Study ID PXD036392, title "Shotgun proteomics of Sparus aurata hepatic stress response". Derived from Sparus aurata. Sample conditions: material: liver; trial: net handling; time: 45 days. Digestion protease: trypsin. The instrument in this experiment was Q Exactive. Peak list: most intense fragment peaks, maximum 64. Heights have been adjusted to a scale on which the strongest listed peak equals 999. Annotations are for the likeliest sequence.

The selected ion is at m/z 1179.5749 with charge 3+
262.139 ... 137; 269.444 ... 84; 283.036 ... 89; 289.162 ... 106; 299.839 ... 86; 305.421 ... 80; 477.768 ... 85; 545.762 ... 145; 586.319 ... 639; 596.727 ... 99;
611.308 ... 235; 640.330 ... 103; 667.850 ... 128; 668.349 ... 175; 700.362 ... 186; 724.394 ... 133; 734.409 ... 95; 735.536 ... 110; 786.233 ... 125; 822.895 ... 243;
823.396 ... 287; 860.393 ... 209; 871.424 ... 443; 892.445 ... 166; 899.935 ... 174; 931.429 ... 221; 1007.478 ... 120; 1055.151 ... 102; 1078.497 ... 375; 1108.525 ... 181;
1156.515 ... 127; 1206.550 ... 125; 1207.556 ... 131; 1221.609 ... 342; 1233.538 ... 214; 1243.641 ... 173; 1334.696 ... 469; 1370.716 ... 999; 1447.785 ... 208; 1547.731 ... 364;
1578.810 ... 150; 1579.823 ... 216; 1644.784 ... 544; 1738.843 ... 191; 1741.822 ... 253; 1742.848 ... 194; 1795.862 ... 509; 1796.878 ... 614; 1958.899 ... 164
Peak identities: 262.139 = y2 +DK; 586.319 = y5 +PNL; 700.362 = y6 +N; 860.393 = y7 +C(+57.02); 931.429 = y8 +A; 1078.497 = y9 +F; 1206.550 = y10 +Q; 1547.731 = y13 +PMI; 1644.784 = y14 +P; 822.895 = y14^2+; 1741.822 = y15 +P; 871.424 = y15^2+; 899.935 = y16^2+ +G; 1958.899 = y17 +C(+57.02); 892.445 = b8; 1007.478 = b9 +D; 1108.525 = b10 +T; 1221.609 = b11 +L; 611.308 = b11^2+; 1334.696 = b12 +I; 667.850 = b12^2+; 1447.785 = b13 +L; 724.394 = b13^2+; 1578.810 = b14 +M; 1738.843 = b15 +C(+57.02); 1795.862 = b16 +G; 545.762 = b10-H2O^2+; 668.349 = b12^2+ 13C; 823.396 = y14^2+ 13C; 1207.556 = y10 13C; 1579.823 = b14 13C; 1796.878 = b16 13C
Ranking: {"ERLPPPSDDTLILMC(+57.02)GPPPMIQFAC(+57.02)NPNLDK": "high, 99%"}
PTMs: carbamidomethylation on C15 and carbamidomethylation on C25
Formula: C154H246N40O47S4
Precursor mass error: +1.6 ppm
Explained intensity: 75%
Bond coverage: 18 of 30
Protein: NADH-cytochrome b5 reductase (CYB5R3, A0A671XFI9)
Location: 281-311
Neutral mass: 3535.703 Da
Order taken from the database: E1-D8, P19-I21, P27-L29, D30-K31